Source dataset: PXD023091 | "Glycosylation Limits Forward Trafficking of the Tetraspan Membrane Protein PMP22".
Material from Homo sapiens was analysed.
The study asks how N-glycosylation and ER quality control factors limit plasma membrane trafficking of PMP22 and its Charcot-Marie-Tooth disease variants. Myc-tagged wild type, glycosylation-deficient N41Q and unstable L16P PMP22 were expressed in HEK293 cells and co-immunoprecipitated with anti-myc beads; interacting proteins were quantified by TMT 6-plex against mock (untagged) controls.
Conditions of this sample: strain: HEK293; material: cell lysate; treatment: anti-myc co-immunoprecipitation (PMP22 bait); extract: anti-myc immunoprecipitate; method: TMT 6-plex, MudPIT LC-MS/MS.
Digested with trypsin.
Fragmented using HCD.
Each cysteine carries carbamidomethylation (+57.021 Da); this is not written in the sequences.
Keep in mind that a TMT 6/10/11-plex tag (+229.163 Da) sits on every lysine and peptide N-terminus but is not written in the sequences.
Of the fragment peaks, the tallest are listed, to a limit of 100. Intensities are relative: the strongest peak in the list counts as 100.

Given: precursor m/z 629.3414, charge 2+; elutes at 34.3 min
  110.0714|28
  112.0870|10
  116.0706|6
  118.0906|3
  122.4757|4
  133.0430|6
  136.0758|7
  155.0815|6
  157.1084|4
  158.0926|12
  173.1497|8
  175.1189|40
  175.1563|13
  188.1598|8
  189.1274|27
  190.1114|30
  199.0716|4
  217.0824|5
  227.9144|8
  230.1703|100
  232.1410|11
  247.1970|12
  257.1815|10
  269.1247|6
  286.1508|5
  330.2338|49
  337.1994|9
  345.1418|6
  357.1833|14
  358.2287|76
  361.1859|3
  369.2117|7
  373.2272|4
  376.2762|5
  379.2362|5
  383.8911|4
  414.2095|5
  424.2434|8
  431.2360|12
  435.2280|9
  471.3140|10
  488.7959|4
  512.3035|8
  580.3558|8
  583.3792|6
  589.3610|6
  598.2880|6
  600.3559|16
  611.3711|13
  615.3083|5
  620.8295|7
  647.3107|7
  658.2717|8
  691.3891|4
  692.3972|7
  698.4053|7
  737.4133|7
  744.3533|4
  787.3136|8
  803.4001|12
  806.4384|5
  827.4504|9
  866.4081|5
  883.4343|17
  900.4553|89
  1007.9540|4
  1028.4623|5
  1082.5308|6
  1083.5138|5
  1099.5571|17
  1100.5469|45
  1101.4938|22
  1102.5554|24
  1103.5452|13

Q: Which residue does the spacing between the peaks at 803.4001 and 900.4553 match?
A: The step is 97.0552; proline (P) has residue mass 97.0528 and matches it.

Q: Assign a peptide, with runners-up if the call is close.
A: QPGVSEQQR
P(correct): 99%
Alternative assignments: none close

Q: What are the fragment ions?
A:
cleaved tag 230.17
y(8) 900.46
b(1) 358.23
a(1) 330.23
y(1) 175.12
y(8)-NH3 883.43
b(4) 611.37
y(3) 431.24
y(7) 803.40
y(1)-NH3 158.09
Imm-R-NH3 112.09
b(6) 827.45
b(3) 512.30
y(5) 647.31
b(5) 698.41
prec-NH3 2+ 620.83
a(4) 583.38
int. SEQ 345.14
y(3)-NH3 414.21
y(2)-NH3 286.15
y(1)-H2O 157.11